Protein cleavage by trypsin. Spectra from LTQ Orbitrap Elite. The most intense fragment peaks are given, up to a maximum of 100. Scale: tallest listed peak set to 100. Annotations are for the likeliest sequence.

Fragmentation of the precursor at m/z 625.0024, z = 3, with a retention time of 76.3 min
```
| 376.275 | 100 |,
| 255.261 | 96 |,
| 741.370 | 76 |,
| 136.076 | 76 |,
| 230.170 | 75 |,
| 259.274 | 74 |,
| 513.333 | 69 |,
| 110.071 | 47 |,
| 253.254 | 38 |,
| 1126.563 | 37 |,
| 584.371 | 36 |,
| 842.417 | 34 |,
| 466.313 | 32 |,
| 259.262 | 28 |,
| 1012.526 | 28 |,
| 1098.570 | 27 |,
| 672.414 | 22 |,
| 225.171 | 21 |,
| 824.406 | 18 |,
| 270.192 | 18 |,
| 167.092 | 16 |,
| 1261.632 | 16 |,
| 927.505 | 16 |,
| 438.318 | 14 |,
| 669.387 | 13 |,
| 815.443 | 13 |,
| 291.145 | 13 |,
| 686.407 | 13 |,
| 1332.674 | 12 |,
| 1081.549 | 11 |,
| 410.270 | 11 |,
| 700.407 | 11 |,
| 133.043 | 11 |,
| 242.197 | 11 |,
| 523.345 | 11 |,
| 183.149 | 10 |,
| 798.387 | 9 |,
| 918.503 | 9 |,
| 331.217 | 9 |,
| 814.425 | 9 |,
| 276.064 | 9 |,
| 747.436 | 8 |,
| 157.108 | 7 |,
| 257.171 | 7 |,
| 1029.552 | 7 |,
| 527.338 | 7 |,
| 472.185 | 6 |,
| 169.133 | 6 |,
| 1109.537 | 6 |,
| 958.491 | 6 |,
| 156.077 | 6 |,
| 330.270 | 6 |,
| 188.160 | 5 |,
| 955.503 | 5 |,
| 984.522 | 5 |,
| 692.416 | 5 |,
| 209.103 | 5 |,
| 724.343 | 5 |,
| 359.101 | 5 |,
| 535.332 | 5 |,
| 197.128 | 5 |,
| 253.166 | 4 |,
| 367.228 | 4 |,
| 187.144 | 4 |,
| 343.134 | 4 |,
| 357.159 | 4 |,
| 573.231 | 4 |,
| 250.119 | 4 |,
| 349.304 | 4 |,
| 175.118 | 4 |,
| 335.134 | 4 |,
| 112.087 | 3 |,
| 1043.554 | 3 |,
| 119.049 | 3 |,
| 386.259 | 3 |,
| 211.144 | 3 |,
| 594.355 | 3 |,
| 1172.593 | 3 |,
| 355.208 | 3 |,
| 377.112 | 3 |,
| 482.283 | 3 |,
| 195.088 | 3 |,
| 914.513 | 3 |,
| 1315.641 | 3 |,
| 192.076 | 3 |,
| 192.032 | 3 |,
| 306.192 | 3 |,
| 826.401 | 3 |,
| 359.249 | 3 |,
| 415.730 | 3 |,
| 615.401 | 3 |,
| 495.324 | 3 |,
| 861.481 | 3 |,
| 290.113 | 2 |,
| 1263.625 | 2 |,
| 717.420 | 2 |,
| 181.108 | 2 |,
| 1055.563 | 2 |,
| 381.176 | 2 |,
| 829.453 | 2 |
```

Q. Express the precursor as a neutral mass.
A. A neutral mass of 1871.985 Da follows from (m/z − 1.00728) × 3.

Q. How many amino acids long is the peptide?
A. 14 residues in total.

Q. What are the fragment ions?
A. 110.071 is imm(H), 112.087 is imm(R-NH3), 133.043 is imm(C(cam)), 136.076 is imm(Y), 169.133 is internal PV-CO, 175.118 is b3-H2O^2+, 181.108 is internal AH-CO, 183.149 is internal IP-CO, 197.128 is internal PV, 209.103 is internal AH, 211.144 is internal IP, 230.170 is whole tag, 242.197 is a2, 253.166 is b2-NH3, 257.171 is y2^2+, 270.192 is b2, 276.064 is internal C[+57.0215]D, 335.134 is internal GNY, 357.159 is internal PVC[+57.0215], 359.101 is internal C[+57.0215]DT-H2O, 359.249 is y1-NH3, 376.275 is y1, 377.112 is internal C[+57.0215]DT, 438.318 is a4, 466.313 is b4, 472.185 is internal PVC[+57.0215]D, 495.324 is y2-H2O, 513.333 is y2, 573.231 is internal PVC[+57.0215]DT, 584.371 is y3, 724.343 is b6-NH3, 741.370 is b6, 747.436 is y4, 814.425 is a7, 824.406 is b7-H2O, 842.417 is b7, 861.481 is y5, 918.503 is y6, 927.505 is a8, 955.503 is b8, 984.522 is a9, 1012.526 is b9, 1098.570 is a10, 1109.537 is b10-NH3, 1126.563 is b10

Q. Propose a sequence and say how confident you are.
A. RIPVC[+57.0215]DTLGNYAHK[+229.1629], probability 99%